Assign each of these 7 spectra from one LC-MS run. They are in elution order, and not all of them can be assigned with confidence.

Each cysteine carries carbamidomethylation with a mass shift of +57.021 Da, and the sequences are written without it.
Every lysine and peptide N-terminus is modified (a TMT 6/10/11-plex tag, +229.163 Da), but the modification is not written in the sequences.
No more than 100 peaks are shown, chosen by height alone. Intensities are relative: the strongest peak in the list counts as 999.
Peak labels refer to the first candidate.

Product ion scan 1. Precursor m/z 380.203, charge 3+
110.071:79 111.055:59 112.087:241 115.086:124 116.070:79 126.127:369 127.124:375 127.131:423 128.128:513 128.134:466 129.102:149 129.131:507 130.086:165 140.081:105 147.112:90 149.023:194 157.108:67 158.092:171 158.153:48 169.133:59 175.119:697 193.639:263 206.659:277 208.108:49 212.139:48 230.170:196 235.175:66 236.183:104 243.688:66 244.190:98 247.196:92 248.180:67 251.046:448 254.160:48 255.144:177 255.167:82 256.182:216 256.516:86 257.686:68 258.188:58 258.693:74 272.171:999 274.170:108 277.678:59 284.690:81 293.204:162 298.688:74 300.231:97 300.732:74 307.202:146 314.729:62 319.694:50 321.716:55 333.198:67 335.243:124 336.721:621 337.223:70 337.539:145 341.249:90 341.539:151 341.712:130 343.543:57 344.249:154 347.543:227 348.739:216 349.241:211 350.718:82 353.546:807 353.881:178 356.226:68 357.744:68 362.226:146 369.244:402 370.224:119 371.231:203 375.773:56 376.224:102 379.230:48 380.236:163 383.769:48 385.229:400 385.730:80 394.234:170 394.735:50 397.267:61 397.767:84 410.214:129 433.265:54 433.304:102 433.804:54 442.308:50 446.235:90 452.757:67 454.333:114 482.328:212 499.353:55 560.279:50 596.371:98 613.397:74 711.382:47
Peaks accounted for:
175.119: y1
272.171: y2
193.639: b1^2
499.353: b2
613.397: b3
307.202: b3^2
350.718: b4^2
157.108: y1-18
158.092: y1-17
254.160: y2-18
255.144: y2-17
482.328: b2-17
596.371: b3-17
298.688: b3-17^2
341.712: b4-18^2
385.229: b5-98^2
347.543: precursor-98^3
112.087: Imm-R-17
230.170: intact tag
126.127: reporter
127.124: reporter
127.131: reporter
128.128: reporter
128.134: reporter
129.131: reporter
385.730: b5-98^2 M+1
Top candidate: RLNSS(ph)PR
Est. probability: 0.95
Calculated monoisotopic mass: 1137.5859 Da | Observed mass: 1137.587 Da

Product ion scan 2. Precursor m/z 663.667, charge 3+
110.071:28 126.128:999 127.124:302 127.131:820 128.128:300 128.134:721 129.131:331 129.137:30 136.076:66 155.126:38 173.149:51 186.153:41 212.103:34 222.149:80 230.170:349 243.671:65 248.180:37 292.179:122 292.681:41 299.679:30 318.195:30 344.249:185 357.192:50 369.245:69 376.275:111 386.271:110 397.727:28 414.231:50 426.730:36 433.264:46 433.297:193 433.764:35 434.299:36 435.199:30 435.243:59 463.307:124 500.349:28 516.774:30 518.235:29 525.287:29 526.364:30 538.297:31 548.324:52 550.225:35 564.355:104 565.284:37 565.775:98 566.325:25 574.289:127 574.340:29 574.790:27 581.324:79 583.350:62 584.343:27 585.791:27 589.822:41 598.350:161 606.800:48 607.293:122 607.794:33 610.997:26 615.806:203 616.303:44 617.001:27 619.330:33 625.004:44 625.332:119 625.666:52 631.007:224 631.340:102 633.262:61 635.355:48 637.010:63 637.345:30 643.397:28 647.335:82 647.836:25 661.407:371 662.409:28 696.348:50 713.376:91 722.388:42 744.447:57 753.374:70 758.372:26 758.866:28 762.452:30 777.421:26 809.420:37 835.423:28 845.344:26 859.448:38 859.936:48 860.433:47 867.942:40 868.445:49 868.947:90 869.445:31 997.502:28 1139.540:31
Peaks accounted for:
376.275: y1
463.307: y2
564.355: y3
661.407: y4
386.271: b1
598.350: b3
299.679: b3^2
713.376: b4
357.192: b4^2
435.243: b5^2
516.774: b6^2
574.289: b7^2
643.397: y4-18
744.447: y5-98
589.822: y8-98^2
647.335: y9-98^2
753.374: y11-98^2
581.324: b3-17
696.348: b4-17
426.730: b5-17^2
565.284: b7-18^2
565.775: b7-17^2
615.806: b8-98^2
758.372: b11-98^2
631.007: precursor-98^3
435.199: internal DRY
550.225: internal DDRY
136.076: Imm-Y
230.170: intact tag
126.128: reporter
127.124: reporter
127.131: reporter
128.128: reporter
128.134: reporter
129.131: reporter
129.137: reporter
574.790: b7^2 M+1
616.303: b8-98^2 M+1
631.340: precursor-98^3 M+1
647.836: y9-98^2 M+1
662.409: y4 M+1
758.866: b11-98^2 M+1
Top candidate: RPDDRYDT(ph)PTSK
Est. probability: 0.99
Calculated monoisotopic mass: 1987.9770 Da | Observed mass: 1987.979 Da

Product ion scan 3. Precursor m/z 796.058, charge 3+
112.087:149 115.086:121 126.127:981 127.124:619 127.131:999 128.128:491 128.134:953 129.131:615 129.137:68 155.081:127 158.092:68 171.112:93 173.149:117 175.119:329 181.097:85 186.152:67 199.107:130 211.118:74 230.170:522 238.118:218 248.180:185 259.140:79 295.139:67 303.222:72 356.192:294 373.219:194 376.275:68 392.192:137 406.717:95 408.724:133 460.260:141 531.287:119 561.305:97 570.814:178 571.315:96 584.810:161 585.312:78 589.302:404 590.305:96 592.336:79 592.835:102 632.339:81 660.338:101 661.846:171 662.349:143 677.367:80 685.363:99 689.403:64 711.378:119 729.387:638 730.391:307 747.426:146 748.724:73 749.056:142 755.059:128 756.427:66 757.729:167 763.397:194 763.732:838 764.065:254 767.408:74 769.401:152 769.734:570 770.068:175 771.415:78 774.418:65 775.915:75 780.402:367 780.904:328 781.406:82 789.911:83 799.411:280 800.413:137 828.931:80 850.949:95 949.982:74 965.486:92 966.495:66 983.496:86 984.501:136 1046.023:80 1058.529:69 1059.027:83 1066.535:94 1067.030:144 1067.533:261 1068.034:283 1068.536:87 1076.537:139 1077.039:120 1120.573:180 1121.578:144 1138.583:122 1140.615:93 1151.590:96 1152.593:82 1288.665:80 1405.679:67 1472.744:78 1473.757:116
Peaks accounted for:
175.119: y1
373.219: y3
531.287: y5
632.339: y6
729.387: y7
460.260: b2
589.302: b3
660.338: b4
408.724: b5^2
584.810: b9^2
661.846: b11^2
158.092: y1-17
259.140: y2-17
356.192: y3-17
711.378: y7-18
406.717: y8-98^2
1120.573: y12-98
1288.665: y14-98
1472.744: y16-98
799.411: b5-17
983.496: b7-17
1151.590: b9-17
780.402: b14-98^2
828.931: b15-98^2
303.222: a1
561.305: a3
763.397: precursor-98^3
112.087: Imm-R-17
230.170: intact tag
126.127: reporter
127.124: reporter
127.131: reporter
128.128: reporter
128.134: reporter
129.131: reporter
129.137: reporter
585.312: b9^2 M+1
590.305: b3 M+1
662.349: b11^2 M+1
730.391: y7 M+1
780.904: b14-98^2 M+1
781.406: b14-98^2 M+2
800.413: b5-17 M+1
1121.578: y12-98 M+1
1152.593: b9-17 M+1
1473.757: y16-98 M+1
Top candidate: TEEARPSPAPGPGT(ph)PTGTPTR
Est. probability: 0.99
Calculated monoisotopic mass: 2385.1529 Da | Observed mass: 2385.152 Da

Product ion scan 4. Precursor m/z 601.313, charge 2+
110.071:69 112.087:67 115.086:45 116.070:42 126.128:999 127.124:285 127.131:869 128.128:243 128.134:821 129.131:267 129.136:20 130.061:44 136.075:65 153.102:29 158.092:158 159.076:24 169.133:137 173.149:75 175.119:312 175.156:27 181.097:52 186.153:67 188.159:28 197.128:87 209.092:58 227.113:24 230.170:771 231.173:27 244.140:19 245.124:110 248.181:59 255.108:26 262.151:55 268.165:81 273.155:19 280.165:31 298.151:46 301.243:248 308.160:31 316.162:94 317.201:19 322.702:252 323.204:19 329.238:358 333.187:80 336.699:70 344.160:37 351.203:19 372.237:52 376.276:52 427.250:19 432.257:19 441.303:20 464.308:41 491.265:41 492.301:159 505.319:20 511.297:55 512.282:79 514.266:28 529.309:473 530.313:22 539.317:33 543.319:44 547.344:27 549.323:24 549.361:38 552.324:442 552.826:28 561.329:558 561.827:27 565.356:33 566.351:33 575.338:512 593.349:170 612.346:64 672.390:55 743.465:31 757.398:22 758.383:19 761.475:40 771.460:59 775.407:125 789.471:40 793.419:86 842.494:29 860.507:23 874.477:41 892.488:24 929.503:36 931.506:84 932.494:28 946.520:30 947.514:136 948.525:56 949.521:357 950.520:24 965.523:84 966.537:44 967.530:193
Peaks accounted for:
175.119: y1
262.151: y2
333.187: y3
432.257: y4
529.309: y5
329.238: b1
492.301: b2
158.092: y1-17
244.140: y2-18
245.124: y2-17
316.162: y3-17
511.297: y5-18
512.282: y5-17
612.346: y6-98
775.407: y7-98
575.338: b3-98
672.390: b4-98
771.460: b5-98
842.494: b6-98
301.243: a1
464.308: a2
552.324: precursor-98^2
159.076: internal AS
169.133: internal PV-28
197.128: internal PV
268.165: internal PVA
112.087: Imm-R-17
136.075: Imm-Y
230.170: intact tag
126.128: reporter
127.124: reporter
127.131: reporter
128.128: reporter
128.134: reporter
129.131: reporter
129.136: reporter
231.173: intact tag M+1
530.313: y5 M+1
552.826: precursor-98^2 M+1
Top candidate: VYT(ph)PVASR
Est. probability: 0.99
Calculated monoisotopic mass: 1200.6107 Da | Observed mass: 1200.611 Da

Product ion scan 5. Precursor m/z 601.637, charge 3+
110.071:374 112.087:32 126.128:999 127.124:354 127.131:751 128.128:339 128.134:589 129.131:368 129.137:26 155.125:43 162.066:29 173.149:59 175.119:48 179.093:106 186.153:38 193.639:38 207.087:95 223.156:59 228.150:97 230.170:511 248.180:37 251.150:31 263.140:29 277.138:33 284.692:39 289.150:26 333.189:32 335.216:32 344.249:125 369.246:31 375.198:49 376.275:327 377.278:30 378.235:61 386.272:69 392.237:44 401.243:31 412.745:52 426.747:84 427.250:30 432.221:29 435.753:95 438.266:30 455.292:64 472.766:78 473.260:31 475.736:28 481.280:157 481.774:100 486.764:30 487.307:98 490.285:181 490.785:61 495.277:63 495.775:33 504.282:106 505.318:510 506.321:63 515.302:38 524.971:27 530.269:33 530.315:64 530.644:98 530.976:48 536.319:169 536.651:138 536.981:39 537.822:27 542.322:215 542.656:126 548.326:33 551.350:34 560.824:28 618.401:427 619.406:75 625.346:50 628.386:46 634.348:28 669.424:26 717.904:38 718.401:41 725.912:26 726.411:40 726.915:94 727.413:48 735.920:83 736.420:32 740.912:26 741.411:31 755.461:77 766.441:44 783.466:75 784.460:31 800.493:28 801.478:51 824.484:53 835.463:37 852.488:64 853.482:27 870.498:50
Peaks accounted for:
376.275: y1
505.318: y2
618.401: y3
755.461: y4
378.235: y4^2
386.272: b1
193.639: b1^2
277.138: b2^2
487.307: y2-18
824.484: y5-98
412.745: y5-98^2
455.292: b2-98
228.150: b2-98^2
284.692: b3-98^2
669.424: b4-98
335.216: b4-98^2
375.198: b4-18^2
783.466: b5-98
392.237: b5-98^2
432.221: b5-18^2
475.736: b6-98^2
110.071: Imm-H
112.087: Imm-R-17
230.170: intact tag
126.128: reporter
127.124: reporter
127.131: reporter
128.128: reporter
128.134: reporter
129.131: reporter
129.137: reporter
377.278: y1 M+1
506.321: y2 M+1
619.406: y3 M+1
Top candidate: RS(ph)LTNS(ph)HLEK
Est. probability: 0.98
Calculated monoisotopic mass: 1801.8895 Da | Observed mass: 1801.889 Da

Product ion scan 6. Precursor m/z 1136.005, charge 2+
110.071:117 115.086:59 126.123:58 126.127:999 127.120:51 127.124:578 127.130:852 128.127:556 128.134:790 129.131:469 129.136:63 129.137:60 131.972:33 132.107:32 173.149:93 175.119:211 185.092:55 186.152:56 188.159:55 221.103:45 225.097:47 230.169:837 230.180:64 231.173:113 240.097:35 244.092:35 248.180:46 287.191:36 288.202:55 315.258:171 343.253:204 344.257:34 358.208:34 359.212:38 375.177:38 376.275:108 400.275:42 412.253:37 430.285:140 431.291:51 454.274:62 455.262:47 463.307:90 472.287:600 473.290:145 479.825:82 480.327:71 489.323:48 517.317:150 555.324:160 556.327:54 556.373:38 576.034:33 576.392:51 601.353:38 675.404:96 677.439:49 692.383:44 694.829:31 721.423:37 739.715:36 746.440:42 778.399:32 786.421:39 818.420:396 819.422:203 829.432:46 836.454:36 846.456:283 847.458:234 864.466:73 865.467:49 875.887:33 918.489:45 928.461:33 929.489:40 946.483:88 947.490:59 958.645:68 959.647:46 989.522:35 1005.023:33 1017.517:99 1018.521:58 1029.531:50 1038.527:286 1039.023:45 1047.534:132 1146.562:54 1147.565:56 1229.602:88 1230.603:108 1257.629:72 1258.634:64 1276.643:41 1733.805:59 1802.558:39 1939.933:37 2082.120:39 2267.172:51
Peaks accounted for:
175.119: y1
288.202: y2
472.287: y4
343.253: b1
430.285: b2
517.317: b3
818.420: b5
946.483: b6
1017.517: b7
1146.562: b8
358.208: y3-17
454.274: y4-18
455.262: y4-17
555.324: y5-98
692.383: y6-98
846.456: y8-98
1229.602: b9-98
315.258: a1
489.323: a3
918.489: a6
989.522: a7
185.092: internal PS
244.092: internal DQ
110.071: Imm-H
230.169: intact tag
126.123: reporter
126.127: reporter
127.120: reporter
127.124: reporter
127.130: reporter
128.127: reporter
128.134: reporter
129.131: reporter
129.136: reporter
129.137: reporter
231.173: intact tag M+1
344.257: b1 M+1
431.291: b2 M+1
473.290: y4 M+1
556.327: y5-98 M+1
819.422: b5 M+1
847.458: y8-98 M+1
947.490: b6 M+1
1018.521: b7 M+1
1147.565: b8 M+1
1230.603: b9-98 M+1
Top candidate: LSSWDQAET(ph)PGHT(ph)PSLR
Est. probability: 0.99
Calculated monoisotopic mass: 2269.9973 Da | Observed mass: 2269.995 Da

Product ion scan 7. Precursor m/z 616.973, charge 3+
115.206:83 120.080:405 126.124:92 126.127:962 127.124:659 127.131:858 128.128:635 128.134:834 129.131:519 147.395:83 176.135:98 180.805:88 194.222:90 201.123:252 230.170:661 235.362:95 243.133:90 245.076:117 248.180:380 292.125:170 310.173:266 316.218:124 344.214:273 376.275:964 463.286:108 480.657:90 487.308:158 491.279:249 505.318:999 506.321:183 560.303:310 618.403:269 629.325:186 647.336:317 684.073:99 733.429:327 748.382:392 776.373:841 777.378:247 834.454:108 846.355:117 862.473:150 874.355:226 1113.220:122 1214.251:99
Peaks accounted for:
376.275: y1
505.318: y2
733.429: y4
862.473: y5
344.214: b1
491.279: b2
874.355: b5
487.308: y2-18
560.303: b3-98
647.336: b4-98
776.373: b5-98
316.218: a1
463.286: a2
846.355: a5
243.133: internal EI
245.076: internal ED
120.080: Imm-F
230.170: intact tag
126.124: reporter
126.127: reporter
127.124: reporter
127.131: reporter
128.128: reporter
128.134: reporter
129.131: reporter
506.321: y2 M+1
777.378: b5-98 M+1
Top candidate: NFS(ph)SEIEDLEK
Est. probability: 0.80
Alternative assignments: NFSS(ph)EIEDLEK - 0.15
The site of the modification is ambiguous.
Observed mass: 1847.897 Da

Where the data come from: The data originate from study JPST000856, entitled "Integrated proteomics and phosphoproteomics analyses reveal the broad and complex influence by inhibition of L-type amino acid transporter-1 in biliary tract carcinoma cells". Material from Homo sapiens was analysed. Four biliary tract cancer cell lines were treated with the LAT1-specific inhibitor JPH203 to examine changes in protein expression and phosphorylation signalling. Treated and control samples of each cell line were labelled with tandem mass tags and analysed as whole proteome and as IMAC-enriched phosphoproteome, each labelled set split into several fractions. The sample: strain: HuCCT1; material: biliary tract cancer cells; extract: IMAC phosphopeptide enrichment. Digest: trypsin. Measured on Q Exactive.